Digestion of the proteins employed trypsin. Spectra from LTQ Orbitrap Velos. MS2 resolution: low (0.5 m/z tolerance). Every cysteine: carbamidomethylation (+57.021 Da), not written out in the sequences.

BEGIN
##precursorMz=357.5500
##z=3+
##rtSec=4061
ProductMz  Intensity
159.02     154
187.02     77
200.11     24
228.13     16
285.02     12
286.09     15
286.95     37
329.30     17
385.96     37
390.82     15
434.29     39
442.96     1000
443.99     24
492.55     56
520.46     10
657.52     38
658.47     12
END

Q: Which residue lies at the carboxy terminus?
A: Lysine, written K.

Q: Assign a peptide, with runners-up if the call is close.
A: SVNIHLLFK
Assignment confidence: 99%
Other contenders: none in contention

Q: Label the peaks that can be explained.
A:
159.02: a2
187.02: b2
385.96: y6++
442.96: y7++
492.55: y8++
520.46: y4
657.52: y5
658.47: y5 isotope

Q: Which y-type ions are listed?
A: y4, y5, y6, y7 and y8.

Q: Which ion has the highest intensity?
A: m/z 442.96 is due to y7++, that is, the last 7 residues (NIHLLFK), charge 2+.

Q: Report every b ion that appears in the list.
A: b2.